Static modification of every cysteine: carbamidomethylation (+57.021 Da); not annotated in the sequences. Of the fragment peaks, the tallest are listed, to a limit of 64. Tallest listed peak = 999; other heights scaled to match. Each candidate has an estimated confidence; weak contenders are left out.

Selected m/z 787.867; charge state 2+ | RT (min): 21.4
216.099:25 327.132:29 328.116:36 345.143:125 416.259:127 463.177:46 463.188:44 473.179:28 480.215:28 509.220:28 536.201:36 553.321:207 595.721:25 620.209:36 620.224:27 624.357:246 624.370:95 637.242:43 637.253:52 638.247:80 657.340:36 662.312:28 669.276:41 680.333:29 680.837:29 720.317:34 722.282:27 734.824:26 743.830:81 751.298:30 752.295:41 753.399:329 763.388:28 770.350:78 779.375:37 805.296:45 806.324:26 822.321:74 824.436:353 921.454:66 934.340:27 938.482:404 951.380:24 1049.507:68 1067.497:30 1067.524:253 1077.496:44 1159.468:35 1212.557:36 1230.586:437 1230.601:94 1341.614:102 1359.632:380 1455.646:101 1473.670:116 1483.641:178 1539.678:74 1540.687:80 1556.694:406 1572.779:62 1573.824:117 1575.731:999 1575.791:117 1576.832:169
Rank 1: TNEYQ(deam)NAEAHQLR - high
Share of listed intensity explained: 52%; Bond coverage: 10 of 12; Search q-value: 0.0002; Observed mass: 1573.719 Da; Order not fixed by the main ion series: Q11-R13
Peak annotations:
y3 +QLR	416.26
y4 +H	553.32
y5 +A	624.36
y6 +E	753.40
y7 +A	824.44
y8 +N	938.48
y9 +Q(deam)	1067.52
y10 +Y	1230.59
y11 +E	1359.63
y12 +N	1473.67
b2 +TN	216.10
b3 +E	345.14
b5 +YQ(deam)	637.24
b6 +N	751.30
b7 +A	822.32
b8 +E	951.38
b10 +AH	1159.47
y8-NH3	921.45
y9-H2O	1049.51
y11-H2O	1341.61
y12-H2O	1455.65
b3-H2O	327.13
b3-NH3	328.12
b5-NH3	620.22
b7-NH3	805.30
b8-NH3	934.34
int. NEYQ(deam)	536.20

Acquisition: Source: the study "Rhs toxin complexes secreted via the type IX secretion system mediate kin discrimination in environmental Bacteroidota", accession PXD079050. The material is from Chryseobacterium nematophagum. Recorded for this sample: material: culture supernatant (secreted proteins); time: overnight culture; extract: TCA precipitation. The enzyme used for digestion was trypsin. The mass spectrometer used for acquisition was timsTOF HT.